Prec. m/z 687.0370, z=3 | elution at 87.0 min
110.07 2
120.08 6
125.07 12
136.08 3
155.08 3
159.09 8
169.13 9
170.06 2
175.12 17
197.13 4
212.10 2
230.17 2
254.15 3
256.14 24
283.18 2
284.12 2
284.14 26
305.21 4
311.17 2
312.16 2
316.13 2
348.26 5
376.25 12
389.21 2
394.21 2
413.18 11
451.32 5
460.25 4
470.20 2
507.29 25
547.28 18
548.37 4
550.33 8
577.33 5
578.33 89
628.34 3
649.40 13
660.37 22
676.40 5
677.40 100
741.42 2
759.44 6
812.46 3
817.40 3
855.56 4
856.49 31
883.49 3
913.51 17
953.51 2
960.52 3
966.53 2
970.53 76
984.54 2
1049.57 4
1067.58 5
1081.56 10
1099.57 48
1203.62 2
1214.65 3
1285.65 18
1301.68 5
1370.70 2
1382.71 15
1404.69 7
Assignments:
175.12 → y1 +R
389.21 → y3 +VD
460.25 → y4 +A
547.28 → y5 +S
660.37 → y6 +L
759.44 → y7 +V
856.49 → y8 +P
913.51 → y9 +G
970.53 → y10 +G
1099.57 → y11 +E
1285.65 → y12 +W
1382.71 → y13 +P
376.25 → b1 +(tmtpro)-A
507.29 → b2 +M
578.33 → b3 +A
677.40 → b4 +V
960.52 → b6 +PW
1203.62 → b9 +EGG
741.42 → y7-H2O
953.51 → y10-NH3
1081.56 → y11-H2O
348.26 → a1
550.33 → a3
649.40 → a4
155.08 → int GP
169.13 → int VP-CO
197.13 → int VP
212.10 → int GGP
254.15 → int GPV
256.14 → int PW-CO
284.14 → int PW
311.17 → int GGPV
316.13 → int WE
413.18 → int PWE
470.20 → int PWEG
159.09 → immonium W
305.21 → whole tag
Proposed peptide: (tmtpro)-AMAVPWEGGPVLSAVDR
Conf.: confident
Mods: a TMTpro tag on the N-terminus | Theoretical neutral mass: 2058.0893 Da | Bond coverage: 15 of 16 | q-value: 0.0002 | Precursor neutral mass: 2058.089 Da | Residues the ladder does not order: V15-D16

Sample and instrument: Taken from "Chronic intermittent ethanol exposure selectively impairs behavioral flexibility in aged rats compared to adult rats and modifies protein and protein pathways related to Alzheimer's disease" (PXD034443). The origin of the sample is Rattus norvegicus. Experimental condition: material: hippocampus; time: aged (70 weeks old at start); tmt mix: ethanol gavage and water gavage rats; fraction: 17. Digest: trypsin. Instrument used: Q Exactive HF.